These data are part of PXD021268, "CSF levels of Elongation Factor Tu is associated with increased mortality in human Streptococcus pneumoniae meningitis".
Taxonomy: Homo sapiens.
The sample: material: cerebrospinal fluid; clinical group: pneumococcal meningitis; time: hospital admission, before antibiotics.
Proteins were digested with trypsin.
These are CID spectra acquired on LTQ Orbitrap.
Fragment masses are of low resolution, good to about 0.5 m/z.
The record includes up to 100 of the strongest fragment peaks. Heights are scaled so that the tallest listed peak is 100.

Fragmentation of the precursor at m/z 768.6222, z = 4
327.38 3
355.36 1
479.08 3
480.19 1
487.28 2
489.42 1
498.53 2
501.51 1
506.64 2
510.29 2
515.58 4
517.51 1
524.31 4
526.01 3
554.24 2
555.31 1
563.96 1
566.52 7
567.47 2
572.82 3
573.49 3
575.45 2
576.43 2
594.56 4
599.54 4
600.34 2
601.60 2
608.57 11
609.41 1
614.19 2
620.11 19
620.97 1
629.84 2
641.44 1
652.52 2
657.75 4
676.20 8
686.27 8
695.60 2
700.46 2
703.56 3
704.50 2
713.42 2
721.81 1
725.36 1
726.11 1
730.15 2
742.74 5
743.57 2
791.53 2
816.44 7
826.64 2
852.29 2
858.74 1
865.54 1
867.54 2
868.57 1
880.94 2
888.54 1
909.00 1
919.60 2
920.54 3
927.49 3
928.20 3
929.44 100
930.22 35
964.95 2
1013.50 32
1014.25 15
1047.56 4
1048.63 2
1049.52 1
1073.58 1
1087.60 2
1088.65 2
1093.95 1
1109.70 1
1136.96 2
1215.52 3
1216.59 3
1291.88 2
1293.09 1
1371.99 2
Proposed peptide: KYGPPC[+57.0215]PSC[+57.0215]PAPEFLGGPSVFLFPPKPK
Estimated confidence: 99%
Precursor mass error: -27.7 ppm; Backbone bonds with an ion: 8 of 27; From protein: Immunoglobulin heavy constant gamma 4 (IGHG4, P01861); Species: Homo sapiens; Observed mass: 3070.460 Da; Specificity: one end was not made by the enzyme; Residues whose order the peaks leave open: K1-C6, P7-C9, P12-F14, L15-G16, G17-L22, P24-K28
Peak annotations: 524.31 -> b9 2+, 566.52 -> y5, 567.47 -> y5 isotope, 572.82 -> b10 2+, 608.57 -> b11 2+, 620.11 -> y17 3+, 657.75 -> y12 2+, 676.20 -> y19 3+, 703.56 -> b6, 713.42 -> y6, 742.74 -> y14 2+, 929.44 -> y17 2+, 1013.50 -> y19 2+, 1047.56 -> b9, 1048.63 -> b9 isotope, 1215.52 -> b11